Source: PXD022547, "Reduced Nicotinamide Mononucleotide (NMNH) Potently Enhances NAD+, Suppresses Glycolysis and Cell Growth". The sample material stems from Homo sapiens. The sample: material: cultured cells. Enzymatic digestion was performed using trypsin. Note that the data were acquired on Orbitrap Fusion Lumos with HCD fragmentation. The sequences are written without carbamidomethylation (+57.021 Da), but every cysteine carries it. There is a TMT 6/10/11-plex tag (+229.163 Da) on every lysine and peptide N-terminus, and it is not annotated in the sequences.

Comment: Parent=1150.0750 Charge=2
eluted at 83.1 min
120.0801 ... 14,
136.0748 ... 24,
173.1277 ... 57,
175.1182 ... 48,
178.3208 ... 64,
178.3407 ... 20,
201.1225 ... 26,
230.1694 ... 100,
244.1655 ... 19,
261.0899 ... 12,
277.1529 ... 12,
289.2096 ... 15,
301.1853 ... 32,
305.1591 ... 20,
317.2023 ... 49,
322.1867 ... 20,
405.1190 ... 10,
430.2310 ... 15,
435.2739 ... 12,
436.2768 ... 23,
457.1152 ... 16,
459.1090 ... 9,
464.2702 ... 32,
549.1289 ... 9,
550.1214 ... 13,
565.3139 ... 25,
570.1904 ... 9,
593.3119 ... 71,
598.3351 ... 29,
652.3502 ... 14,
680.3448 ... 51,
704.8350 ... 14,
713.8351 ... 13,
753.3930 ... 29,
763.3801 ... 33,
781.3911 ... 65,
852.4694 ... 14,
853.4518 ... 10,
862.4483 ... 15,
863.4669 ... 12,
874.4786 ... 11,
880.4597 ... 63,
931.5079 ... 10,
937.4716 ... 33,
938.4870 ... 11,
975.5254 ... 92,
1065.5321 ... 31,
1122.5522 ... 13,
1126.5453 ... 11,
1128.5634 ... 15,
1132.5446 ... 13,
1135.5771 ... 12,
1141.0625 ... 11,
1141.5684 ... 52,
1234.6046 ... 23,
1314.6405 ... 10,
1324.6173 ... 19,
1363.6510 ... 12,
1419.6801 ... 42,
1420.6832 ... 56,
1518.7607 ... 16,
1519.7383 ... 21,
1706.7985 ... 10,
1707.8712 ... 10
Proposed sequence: SFESTVGQGSDTYIYIFR
Est. probability: 99%
Elemental formula: C102[13C]4H156N23[15N]O33
Error: -0.7 ppm
Explained intensity: 75%
Bonds covered: 15 of 17
Protein's organism: Homo sapiens
Residues whose order the peaks leave open: S10-D11, Y13-I14
Annotation: 230.17 tag ion; 975.53 y7; 593.31 b3; 781.39 b5; 880.46 b6; 173.13 int(TV-CO); 1420.68 y12 M+1; 1141.57 p-NH3^2; 680.34 b4; 317.20 b1; 175.12 y1; 1419.68 y12; 937.47 b7; 763.38 b5-H2O; 464.27 b2; 1065.53 b8; 753.39 a5; 598.34 y4; 201.12 int(TV); 565.31 a3; 136.07 immonium Y; 436.28 a2; 1234.60 y10; 305.16 y2-NH3; 322.19 y2; 1324.62 b11; 1518.76 y13; 289.21 a1; 862.45 b6-H2O; 852.47 a6; 652.35 a4; 120.08 immonium F; 1122.55 b9; 435.27 y3; 277.15 int(YI); 1141.06 p-H2O^2; 874.48 y6